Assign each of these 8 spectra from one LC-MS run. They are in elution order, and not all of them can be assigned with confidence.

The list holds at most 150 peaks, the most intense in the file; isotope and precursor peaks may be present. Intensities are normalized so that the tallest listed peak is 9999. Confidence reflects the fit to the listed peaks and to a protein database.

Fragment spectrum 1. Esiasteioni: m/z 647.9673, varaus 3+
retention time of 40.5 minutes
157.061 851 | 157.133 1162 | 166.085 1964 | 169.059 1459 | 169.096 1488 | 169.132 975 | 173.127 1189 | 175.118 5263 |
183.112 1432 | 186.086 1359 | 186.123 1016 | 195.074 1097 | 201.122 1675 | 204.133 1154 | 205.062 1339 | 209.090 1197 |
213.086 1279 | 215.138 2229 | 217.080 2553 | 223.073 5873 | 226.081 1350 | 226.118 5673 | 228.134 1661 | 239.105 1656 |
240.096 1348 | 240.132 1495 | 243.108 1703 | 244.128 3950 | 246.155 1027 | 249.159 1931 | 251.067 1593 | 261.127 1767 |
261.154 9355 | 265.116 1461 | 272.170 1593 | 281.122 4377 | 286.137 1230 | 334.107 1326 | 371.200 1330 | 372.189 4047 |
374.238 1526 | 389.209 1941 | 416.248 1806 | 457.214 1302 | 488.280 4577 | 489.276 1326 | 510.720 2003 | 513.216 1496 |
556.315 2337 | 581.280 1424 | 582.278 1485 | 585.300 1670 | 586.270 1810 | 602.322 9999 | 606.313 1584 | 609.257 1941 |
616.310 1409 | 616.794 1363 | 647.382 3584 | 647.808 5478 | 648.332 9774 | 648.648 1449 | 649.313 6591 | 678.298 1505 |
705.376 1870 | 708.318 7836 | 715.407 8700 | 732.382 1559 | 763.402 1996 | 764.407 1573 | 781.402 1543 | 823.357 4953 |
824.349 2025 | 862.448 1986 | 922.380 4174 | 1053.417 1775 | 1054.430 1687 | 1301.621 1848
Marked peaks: 261.154 y2 +NK | 389.209 y3 +Q | 488.280 y4 +V | 602.322 y5 +N | 715.407 y6 +L | 862.448 y7 +M[Oxidation] | 251.067 b2 +M[Dioxidation]S | 609.257 b5 +TKE | 708.318 b6 +V | 823.357 b7 +D | 244.128 y2-NH3 | 371.200 y3-H2O | 372.189 y3-NH3 | 585.300 y5-NH3 | 334.107 b3-H2O | 223.073 a2 | 228.134 int. LN | 243.108 int. QN | 261.127 int. M[Oxidation]L
Leading candidate: M[Dioxidation]STKEVDEQM[Oxidation]LNVQNK
Conf.: 65%
Other contenders: M[Dioxidation]STKEVDEQM[Oxidation]INVQNK (25%)
The sequence fits with Ile and with Leu.

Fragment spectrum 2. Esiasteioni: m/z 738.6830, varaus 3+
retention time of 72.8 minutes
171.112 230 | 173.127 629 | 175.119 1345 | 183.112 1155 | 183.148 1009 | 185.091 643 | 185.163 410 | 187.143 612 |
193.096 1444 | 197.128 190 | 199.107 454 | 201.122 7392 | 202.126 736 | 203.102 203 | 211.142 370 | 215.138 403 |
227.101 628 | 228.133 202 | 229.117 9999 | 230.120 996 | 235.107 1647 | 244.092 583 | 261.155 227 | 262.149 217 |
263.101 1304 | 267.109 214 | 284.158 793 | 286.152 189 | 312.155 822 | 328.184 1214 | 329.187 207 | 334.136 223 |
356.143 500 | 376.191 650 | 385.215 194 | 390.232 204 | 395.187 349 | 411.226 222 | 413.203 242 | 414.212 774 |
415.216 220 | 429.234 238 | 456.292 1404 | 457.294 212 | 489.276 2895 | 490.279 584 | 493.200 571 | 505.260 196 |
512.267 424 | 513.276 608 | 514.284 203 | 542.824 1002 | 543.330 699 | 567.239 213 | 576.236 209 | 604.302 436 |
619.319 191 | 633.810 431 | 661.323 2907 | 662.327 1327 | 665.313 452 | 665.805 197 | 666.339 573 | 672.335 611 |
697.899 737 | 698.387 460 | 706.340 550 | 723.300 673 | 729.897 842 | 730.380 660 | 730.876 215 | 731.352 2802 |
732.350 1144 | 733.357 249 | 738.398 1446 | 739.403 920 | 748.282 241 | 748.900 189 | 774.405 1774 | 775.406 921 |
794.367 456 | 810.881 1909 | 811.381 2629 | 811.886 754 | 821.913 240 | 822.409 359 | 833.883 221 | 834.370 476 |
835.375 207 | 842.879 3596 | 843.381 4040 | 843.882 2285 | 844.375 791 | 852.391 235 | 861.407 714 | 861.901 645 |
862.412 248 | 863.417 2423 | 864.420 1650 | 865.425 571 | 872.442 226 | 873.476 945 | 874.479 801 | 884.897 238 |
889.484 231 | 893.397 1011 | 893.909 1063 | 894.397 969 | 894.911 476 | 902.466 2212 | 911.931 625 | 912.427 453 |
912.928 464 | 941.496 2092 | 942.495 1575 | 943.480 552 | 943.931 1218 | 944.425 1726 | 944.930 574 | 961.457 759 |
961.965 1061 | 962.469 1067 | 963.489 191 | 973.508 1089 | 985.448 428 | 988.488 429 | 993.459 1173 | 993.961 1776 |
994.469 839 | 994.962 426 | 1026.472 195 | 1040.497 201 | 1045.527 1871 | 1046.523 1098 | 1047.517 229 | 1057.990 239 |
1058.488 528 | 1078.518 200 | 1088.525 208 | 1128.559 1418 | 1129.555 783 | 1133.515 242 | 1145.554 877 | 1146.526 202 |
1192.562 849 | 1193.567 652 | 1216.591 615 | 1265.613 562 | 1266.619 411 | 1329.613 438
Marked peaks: 175.119 y1 +R | 262.149 y2 +S | 376.191 y3 +N | 489.276 y4 +I | 604.302 y5 +D | 661.323 y6 +G | 774.405 y7 +I | 873.476 y8 +V | 988.488 y9 +D | 1045.527 y10 +G | 1192.562 y11 +M[Oxidation] | 1329.613 y12 +H | 665.313 y12^2+ | 229.117 b2 +VE | 328.184 b3 +V | 1128.559 y11-CH4SO | 1265.613 y12-CH4SO | 201.122 a2 | 202.126 a2 13C | 230.120 b2 13C | 329.187 b3 13C | 490.279 y4 13C | 662.327 y6 13C | 775.406 y7 13C | 874.479 y8 13C | 1046.523 y10 13C | 1047.517 y10 13C2 | 1129.555 y11-CH4SO 13C | 1193.567 y11 13C | 1266.619 y12-CH4SO 13C
Leading candidate: VEVITPEDHM[Oxidation]GDVIGDINSR selected as M+2
Conf.: 90%

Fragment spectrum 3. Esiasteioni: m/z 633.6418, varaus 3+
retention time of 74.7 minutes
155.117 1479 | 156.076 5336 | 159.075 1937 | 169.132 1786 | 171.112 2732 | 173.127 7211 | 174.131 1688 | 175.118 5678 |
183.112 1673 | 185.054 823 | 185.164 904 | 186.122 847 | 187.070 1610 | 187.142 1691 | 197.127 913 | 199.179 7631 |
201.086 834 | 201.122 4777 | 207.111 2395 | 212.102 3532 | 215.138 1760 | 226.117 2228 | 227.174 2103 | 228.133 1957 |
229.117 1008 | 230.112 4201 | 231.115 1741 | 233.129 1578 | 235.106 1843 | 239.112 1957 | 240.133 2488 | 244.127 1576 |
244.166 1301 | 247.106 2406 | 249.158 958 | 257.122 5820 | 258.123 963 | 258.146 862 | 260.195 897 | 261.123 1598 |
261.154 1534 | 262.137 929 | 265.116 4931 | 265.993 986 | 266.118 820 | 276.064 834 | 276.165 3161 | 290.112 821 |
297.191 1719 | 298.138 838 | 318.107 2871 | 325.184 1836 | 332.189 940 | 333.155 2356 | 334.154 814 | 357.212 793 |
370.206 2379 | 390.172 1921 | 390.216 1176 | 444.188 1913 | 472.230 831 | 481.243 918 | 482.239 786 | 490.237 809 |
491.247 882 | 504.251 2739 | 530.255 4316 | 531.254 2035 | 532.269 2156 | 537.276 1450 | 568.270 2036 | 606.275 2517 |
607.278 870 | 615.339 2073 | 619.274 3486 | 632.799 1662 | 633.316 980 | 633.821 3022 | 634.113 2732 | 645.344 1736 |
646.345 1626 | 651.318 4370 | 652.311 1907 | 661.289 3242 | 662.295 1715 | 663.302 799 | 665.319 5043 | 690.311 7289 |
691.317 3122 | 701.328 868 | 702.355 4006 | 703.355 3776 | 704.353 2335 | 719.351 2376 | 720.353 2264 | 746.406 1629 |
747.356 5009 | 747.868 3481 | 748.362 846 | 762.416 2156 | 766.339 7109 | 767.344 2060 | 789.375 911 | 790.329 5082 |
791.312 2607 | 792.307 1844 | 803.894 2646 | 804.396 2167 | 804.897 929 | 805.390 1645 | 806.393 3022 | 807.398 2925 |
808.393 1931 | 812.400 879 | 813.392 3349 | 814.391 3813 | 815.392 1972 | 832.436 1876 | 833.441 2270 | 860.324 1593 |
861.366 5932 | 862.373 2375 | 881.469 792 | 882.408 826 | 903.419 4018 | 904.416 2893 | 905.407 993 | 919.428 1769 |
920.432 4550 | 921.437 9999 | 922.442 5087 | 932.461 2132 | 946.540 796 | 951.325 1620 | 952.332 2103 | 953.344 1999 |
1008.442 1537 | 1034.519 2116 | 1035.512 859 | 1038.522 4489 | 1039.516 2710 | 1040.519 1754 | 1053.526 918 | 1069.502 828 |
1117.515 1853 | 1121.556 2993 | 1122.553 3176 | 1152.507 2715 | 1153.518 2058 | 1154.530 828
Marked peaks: 175.118 y1 +R | 390.216 y4 +SGA | 504.251 y5 +N | 619.274 y6 +D | 690.311 y7 +A | 789.375 y8 +V | 903.419 y9 +N | 261.123 b2 +M[Oxidation]I | 490.237 b4 +QT | 719.351 b6 +QT | 882.408 b7 +Y | 197.127 b2-CH4SO | 325.184 b3-CH4SO | 701.328 b6-H2O | 233.129 a2 | 691.317 y7 13C | 720.353 b6 13C | 904.416 y9 13C
Leading candidate: M[Oxidation]IQTQTYLNVADNSGAR selected as M+1
Conf.: 90%

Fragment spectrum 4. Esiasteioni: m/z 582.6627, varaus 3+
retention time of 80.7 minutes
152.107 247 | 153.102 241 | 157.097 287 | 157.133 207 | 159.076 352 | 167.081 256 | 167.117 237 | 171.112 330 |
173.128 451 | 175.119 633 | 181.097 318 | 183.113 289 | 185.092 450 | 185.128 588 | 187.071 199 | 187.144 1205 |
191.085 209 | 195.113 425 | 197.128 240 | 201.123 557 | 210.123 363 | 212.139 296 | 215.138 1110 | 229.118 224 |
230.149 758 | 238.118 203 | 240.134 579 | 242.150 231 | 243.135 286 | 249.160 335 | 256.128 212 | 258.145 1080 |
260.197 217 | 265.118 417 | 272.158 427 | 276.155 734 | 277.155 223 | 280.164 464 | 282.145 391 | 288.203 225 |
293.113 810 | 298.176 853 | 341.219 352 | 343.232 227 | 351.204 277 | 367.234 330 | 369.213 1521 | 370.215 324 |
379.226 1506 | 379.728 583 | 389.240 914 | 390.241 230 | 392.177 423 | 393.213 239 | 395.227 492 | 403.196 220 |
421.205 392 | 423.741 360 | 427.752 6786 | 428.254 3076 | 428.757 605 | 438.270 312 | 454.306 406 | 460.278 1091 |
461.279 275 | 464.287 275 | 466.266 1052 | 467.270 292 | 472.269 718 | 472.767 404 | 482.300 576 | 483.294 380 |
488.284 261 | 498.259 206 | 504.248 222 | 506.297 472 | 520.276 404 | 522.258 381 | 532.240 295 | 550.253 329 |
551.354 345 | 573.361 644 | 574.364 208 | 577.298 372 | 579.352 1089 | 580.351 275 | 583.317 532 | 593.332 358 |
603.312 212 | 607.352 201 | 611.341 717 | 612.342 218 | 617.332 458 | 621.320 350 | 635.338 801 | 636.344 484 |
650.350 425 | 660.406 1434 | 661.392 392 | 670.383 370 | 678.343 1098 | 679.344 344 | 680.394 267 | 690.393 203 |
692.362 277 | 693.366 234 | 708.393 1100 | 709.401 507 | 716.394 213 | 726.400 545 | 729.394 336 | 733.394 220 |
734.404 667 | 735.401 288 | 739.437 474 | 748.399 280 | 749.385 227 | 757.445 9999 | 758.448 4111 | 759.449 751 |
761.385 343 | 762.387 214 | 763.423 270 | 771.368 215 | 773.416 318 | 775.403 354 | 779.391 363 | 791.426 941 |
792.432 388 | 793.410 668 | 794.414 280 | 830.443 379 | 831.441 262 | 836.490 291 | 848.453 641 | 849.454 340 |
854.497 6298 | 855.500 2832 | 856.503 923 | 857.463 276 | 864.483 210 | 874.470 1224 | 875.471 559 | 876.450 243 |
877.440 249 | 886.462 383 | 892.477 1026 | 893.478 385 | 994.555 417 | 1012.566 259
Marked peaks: 276.155 y2 +EK | 389.240 y3 +L | 460.278 y4 +A | 573.361 y5 +L | 757.445 y7 +P[Oxidation]A | 379.226 y7^2+ | 854.497 y8 +P | 427.752 y8^2+ | 1012.566 y10 +GT | 215.138 b2 +LT | 343.232 b3 +K | 506.297 b4 +Y | 635.338 b5 +E | 734.404 b6 +V | 791.426 b7 +G | 892.477 b8 +T | 258.145 y2-H2O | 739.437 y7-H2O | 836.490 y8-H2O | 994.555 y10-H2O | 197.128 b2-H2O | 488.284 b4-H2O | 617.332 b5-H2O | 716.394 b6-H2O | 773.416 b7-H2O | 874.470 b8-H2O | 187.144 a2 | 864.483 a8 | 157.097 int. VG | 157.133 int. AL-CO | 159.076 int. GT | 185.092 int. P[Oxidation]A | 185.128 int. AL | 201.123 int. EV-CO | 212.139 int. TK-H2O | 229.118 int. EV | 230.149 int. TK | 238.118 int. GTP-H2O | 243.135 int. LE | 256.128 int. GTP | 265.118 int. YE-CO | 282.145 int. PP[Oxidation]A | 293.113 int. YE | 298.176 int. P[Oxidation]AL | 369.213 int. P[Oxidation]ALA | 393.213 int. TKY | 395.227 int. PP[Oxidation]AL | 403.196 int. KYE-H2O | 421.205 int. KYE | 466.266 int. PP[Oxidation]ALA | 482.300 int. P[Oxidation]ALAL | 520.276 int. KYEV | 522.258 int. TKYE | 579.352 int. PP[Oxidation]ALAL | 611.341 int. P[Oxidation]ALALE | 277.155 y2 13C | 370.215 int. P[Oxidation]ALA 13C | 379.728 y7^2+ 13C | 390.241 y3 13C | 428.254 y8^2+ 13C | 428.757 y8^2+ 13C2 | 461.279 y4 13C | 467.270 int. PP[Oxidation]ALA 13C | 574.364 y5 13C | 580.351 int. PP[Oxidation]ALAL 13C | 612.342 int. P[Oxidation]ALALE 13C | 636.344 b5 13C | 735.401 b6 13C | 758.448 y7 13C | 759.449 y7 13C2 | 792.432 b7 13C | 855.500 y8 13C | 856.503 y8 13C2 | 875.471 b8-H2O 13C | 893.478 b8 13C
Leading candidate: LTKYEVGTPP[Oxidation]ALALEK
Conf.: 75%

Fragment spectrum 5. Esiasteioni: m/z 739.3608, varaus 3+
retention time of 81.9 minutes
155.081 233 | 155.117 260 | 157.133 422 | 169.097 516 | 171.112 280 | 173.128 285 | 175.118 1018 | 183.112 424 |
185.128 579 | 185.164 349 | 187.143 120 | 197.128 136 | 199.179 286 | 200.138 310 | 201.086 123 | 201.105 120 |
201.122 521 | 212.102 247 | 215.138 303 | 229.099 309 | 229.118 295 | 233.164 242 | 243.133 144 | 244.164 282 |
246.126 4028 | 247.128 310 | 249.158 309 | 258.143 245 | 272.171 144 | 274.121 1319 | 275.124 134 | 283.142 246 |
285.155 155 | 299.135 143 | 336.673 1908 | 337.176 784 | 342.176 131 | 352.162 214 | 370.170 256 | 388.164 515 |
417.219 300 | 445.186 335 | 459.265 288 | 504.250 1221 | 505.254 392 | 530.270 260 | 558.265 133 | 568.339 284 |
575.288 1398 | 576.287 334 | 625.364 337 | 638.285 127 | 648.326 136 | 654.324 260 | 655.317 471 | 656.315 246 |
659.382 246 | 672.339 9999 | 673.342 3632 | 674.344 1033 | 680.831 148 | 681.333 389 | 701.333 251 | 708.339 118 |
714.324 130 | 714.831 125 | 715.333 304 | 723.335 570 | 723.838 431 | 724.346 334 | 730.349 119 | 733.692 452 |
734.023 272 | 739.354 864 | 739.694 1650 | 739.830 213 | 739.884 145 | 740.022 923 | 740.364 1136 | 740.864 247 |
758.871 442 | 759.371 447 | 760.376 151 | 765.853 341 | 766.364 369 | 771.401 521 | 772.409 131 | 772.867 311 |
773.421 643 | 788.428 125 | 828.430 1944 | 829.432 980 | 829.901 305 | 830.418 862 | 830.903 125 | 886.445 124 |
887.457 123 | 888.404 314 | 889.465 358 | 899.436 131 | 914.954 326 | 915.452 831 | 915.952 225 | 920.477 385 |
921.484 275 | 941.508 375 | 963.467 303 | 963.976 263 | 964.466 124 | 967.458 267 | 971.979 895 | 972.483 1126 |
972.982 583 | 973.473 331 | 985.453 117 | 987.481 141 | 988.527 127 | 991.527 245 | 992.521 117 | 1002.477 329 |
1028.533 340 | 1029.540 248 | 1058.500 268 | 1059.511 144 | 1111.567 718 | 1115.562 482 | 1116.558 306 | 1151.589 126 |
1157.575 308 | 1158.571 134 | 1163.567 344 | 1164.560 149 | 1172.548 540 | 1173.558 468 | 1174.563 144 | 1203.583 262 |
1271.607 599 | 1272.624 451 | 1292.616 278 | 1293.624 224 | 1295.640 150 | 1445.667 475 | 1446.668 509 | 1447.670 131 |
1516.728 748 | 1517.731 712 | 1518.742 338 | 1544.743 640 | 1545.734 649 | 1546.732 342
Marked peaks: 175.118 y1 +R | 417.219 y4 +GNA | 504.250 y5 +S | 575.288 y6 +A | 672.339 y7 +P | 336.673 y7^2+ | 771.401 y8 +V | 828.430 y9 +G | 941.508 y10 +L | 1028.533 y11 +S | 1115.562 y12 +S | 765.853 y15^2+ +E[Cation:Na]TY | 829.901 y16^2+ +K | 886.445 y17^2+ +L | 914.954 y18^2+ +G | 971.979 y19^2+ +N | 648.326 y19^3+ | 274.121 b2 +C[Carbamidomethyl]L | 388.164 b3 +N | 445.186 b4 +G | 558.265 b5 +L | 638.285 b11^2+ | 1445.667 b13 +LG | 723.335 b13^2+ | 1544.743 b14 +V | 772.867 b14^2+ | 654.324 y7-H2O | 655.317 y7-NH3 | 681.333 y14-H2O^2+ | 963.467 y19-NH3^2+ | 714.324 b13-H2O^2+ | 246.126 a2 | 530.270 a5 | 1516.728 a14 | 733.692 p-NH3^3+ | 739.354 p^3+ | 169.097 int. PA | 171.112 int. GL | 173.128 int. SL-CO | 183.112 int. SL-H2O | 197.128 int. VP | 201.122 int. SL | 258.143 int. SLG | 285.155 int. LNG | 247.128 a2 13C | 275.124 b2 13C | 337.176 y7^2+ 13C | 505.254 y5 13C | 576.287 y6 13C | 656.315 y7-NH3 13C | 673.342 y7 13C | 674.344 y7 13C2 | 714.831 b13-H2O^2+ 13C | 723.838 b13^2+ 13C | 724.346 b13^2+ 13C2 | 734.023 p-NH3^3+ 13C | 739.694 p^3+ 13C | 740.022 p^3+ 13C2 | 772.409 y8 13C | 829.432 y9 13C | 963.976 y19-NH3^2+ 13C | 972.483 y19^2+ 13C | 972.982 y19^2+ 13C2 | 1029.540 y11 13C | 1116.558 y12 13C | 1446.668 b13 13C | 1447.670 b13 13C2 | 1517.731 a14 13C | 1518.742 a14 13C2 | 1545.734 b14 13C | 1546.732 b14 13C2
Leading candidate: C[Carbamidomethyl]LNGLKETYSSLGVPASGNAR plus a sodium ion in place of a proton (+21.982 Da), site not determined
Conf.: 90%

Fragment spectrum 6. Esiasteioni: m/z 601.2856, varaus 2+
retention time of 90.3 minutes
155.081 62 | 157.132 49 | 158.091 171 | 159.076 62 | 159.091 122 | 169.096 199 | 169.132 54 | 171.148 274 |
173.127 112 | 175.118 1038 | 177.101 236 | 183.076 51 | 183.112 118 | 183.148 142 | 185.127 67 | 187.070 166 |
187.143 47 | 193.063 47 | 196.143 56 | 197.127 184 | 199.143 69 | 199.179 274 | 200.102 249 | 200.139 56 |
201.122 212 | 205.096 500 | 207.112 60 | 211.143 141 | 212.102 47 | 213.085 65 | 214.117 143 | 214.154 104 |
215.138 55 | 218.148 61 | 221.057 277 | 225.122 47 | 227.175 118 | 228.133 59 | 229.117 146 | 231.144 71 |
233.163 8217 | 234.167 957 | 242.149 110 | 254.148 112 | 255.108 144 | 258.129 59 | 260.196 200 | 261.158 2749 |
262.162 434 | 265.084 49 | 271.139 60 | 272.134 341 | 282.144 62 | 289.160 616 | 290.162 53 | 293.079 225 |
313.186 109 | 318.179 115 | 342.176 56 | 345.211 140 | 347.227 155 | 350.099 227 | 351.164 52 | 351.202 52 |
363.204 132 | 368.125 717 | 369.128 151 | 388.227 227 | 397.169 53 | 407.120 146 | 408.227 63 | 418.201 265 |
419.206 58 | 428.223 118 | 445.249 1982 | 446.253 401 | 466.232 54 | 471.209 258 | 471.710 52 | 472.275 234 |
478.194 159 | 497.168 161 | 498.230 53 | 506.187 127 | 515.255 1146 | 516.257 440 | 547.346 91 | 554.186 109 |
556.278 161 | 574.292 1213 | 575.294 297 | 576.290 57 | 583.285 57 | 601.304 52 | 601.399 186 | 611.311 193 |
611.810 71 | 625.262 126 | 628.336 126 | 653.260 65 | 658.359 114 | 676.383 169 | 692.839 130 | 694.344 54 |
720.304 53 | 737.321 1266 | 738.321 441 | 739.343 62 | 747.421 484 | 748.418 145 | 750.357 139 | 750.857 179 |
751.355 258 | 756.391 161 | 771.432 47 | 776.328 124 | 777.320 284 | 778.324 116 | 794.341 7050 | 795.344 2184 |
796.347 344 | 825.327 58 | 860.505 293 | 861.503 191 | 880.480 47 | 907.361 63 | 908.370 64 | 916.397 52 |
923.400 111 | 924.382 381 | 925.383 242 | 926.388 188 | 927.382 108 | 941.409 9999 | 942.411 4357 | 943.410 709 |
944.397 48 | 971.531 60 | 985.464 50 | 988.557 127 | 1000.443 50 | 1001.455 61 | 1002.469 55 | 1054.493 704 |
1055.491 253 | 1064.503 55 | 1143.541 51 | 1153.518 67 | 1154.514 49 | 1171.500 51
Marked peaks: 175.118 y1 +R | 289.160 y2 +N | 388.227 y3 +V | 445.249 y4 +G | 574.292 y5 +E | 737.321 y6 +M[Dioxidation] | 794.341 y7 +G | 941.409 y8 +F | 471.209 y8^2+ | 1054.493 y9 +L | 261.158 b2 +FL | 408.227 b3 +F | 158.091 y1-NH3 | 272.134 y2-NH3 | 428.223 y4-NH3 | 556.278 y5-H2O | 776.328 y7-H2O | 777.320 y7-NH3 | 923.400 y8-H2O | 924.382 y8-NH3 | 233.163 a2 | 159.076 int. EG-CO | 177.101 int. FG-CO | 187.070 int. EG | 193.063 int. GM[Dioxidation]-CO | 205.096 int. FG | 214.117 int. VN | 221.057 int. GM[Dioxidation] | 265.084 int. M[Dioxidation]E-CO | 271.139 int. GVN | 293.079 int. M[Dioxidation]E | 318.179 int. LFG | 350.099 int. GM[Dioxidation]E | 368.125 int. FGM[Dioxidation] | 407.120 int. GM[Dioxidation]EG | 497.168 int. FGM[Dioxidation]E | 234.167 a2 13C | 262.162 b2 13C | 290.162 y2 13C | 369.128 int. FGM[Dioxidation] 13C | 446.253 y4 13C | 471.710 y8^2+ 13C | 575.294 y5 13C | 738.321 y6 13C | 778.324 y7-NH3 13C | 795.344 y7 13C | 796.347 y7 13C2 | 925.383 y8-NH3 13C | 926.388 y8-NH3 13C2 | 942.411 y8 13C | 943.410 y8 13C2 | 1055.491 y9 13C
Leading candidate: FLFGM[Dioxidation]EGVNR
Conf.: 90%
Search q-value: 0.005

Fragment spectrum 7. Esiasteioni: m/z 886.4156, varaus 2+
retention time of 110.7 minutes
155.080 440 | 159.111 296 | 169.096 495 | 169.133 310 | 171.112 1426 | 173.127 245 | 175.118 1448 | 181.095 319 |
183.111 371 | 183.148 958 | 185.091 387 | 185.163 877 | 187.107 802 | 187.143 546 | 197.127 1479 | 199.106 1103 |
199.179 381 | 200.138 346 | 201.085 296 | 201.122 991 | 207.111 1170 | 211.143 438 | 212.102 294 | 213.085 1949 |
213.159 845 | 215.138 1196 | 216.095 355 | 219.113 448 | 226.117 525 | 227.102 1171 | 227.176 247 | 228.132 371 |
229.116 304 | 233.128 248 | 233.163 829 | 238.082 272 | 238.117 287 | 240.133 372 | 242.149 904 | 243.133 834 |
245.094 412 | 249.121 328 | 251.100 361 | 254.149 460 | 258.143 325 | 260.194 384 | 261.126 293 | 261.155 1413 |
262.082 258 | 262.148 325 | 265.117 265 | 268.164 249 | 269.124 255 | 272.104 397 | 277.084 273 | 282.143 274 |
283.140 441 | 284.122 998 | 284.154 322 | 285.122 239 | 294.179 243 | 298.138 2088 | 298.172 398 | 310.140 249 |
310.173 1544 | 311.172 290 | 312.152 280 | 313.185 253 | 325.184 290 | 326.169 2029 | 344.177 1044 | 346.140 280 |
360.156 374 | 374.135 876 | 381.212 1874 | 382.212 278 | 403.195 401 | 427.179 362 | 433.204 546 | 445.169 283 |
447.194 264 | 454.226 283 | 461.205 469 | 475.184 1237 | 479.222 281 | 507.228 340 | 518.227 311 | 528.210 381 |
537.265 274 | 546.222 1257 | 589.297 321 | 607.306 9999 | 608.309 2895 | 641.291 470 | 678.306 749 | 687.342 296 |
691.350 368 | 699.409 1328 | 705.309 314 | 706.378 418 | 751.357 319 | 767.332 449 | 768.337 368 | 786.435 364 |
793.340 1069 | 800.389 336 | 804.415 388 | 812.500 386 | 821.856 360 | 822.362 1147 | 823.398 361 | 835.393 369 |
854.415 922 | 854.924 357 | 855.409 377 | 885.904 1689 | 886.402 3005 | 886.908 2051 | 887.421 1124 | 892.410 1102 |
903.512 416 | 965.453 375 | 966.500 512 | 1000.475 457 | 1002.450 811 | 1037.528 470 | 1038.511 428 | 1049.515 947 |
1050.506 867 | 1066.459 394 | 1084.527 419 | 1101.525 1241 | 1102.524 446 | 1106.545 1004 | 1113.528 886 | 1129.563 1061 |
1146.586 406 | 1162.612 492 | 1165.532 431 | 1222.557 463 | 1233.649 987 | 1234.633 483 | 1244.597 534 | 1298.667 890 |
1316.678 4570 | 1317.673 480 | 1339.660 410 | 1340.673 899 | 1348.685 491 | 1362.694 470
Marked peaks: 310.173 y2 +YK | 381.212 y3 +A | 607.306 y5 +PE | 706.378 y6 +V | 1113.528 y9 +M[Dioxidation]IM | 199.106 b2 +TP | 346.140 b3 +M[Oxidation] | 475.184 b4 +E | 546.222 b5 +A | 1066.459 b9 | 1165.532 b10 +V | 589.297 y5-H2O | 181.095 b2-H2O | 282.143 b3-CH4SO | 528.210 b5-H2O | 641.291 b6-H2O | 1101.525 b10-CH4SO | 171.112 a2 | 518.227 a5 | 854.415 p-CH4SO^2+ | 298.138 int. PEA | 326.169 int. VPE | 374.135 int. PM[Oxidation]E | 461.205 int. M[Oxidation]EAL | 507.228 int. M[Dioxidation]IMV | 382.212 y3 13C | 608.309 y5 13C | 854.924 p-CH4SO^2+ 13C | 1102.524 b10-CH4SO 13C
Leading candidate: TPM[Oxidation]EALM[Dioxidation]IMVPEAYK
Conf.: 50%
Other contenders: TPM[Oxidation]EALMIM[Dioxidation]VPEAYK (40%)
Localization is not certain.

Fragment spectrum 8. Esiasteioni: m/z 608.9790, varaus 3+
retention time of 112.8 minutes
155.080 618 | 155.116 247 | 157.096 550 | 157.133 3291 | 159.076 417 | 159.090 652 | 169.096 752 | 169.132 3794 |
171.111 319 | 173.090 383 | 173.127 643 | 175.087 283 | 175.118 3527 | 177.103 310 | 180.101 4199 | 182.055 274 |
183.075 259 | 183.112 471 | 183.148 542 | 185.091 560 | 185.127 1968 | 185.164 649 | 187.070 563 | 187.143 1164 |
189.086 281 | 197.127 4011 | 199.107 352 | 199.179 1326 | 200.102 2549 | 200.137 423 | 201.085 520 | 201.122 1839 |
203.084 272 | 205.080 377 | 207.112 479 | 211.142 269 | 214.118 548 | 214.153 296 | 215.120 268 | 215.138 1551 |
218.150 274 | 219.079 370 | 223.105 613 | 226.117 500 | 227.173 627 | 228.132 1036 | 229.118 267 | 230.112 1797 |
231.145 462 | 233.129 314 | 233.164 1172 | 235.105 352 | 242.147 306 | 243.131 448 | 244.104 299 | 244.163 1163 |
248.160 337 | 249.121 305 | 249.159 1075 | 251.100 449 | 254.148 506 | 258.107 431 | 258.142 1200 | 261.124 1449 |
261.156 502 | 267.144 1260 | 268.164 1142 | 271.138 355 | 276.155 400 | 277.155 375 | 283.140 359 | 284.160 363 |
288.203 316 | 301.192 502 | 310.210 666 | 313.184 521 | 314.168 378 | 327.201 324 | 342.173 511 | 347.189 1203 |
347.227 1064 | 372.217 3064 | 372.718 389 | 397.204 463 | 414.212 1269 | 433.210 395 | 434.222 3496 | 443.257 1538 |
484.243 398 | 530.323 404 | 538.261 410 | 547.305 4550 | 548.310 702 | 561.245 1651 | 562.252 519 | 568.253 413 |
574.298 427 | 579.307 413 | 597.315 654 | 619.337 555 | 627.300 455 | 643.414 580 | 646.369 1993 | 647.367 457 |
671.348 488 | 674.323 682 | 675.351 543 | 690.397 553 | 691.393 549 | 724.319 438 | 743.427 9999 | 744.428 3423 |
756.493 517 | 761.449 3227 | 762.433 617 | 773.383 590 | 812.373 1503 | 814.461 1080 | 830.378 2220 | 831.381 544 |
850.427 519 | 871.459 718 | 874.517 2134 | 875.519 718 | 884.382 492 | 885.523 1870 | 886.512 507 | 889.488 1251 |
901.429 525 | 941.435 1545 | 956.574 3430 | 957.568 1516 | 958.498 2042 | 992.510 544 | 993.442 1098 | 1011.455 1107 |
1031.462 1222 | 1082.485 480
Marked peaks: 276.155 y2 +EK | 347.189 y3 +A | 434.222 y4 +S | 547.305 y5 +I | 646.369 y6 +V | 743.427 y7 +P | 372.217 y7^2+ | 814.461 y8 +A | 267.144 b2 +IH[Oxidation] | 414.212 b3 +F | 561.245 b4 +M[Oxidation] | 674.323 b5 +L | 1011.455 b8 +SSY | 1082.485 b9 +A | 258.142 y2-H2O | 830.378 b7-H2O | 993.442 b8-H2O | 268.164 int. APV | 310.210 int. PVI | 372.718 y7^2+ 13C | 548.310 y5 13C | 562.252 b4 13C | 647.367 y6 13C | 744.428 y7 13C | 831.381 b7-H2O 13C
Leading candidate: IH[Oxidation]FM[Oxidation]LSSYAPVISAEK
Conf.: 75%

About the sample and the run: The peptides result from digestion with trypsin. Acquisition instrument: Q Exactive.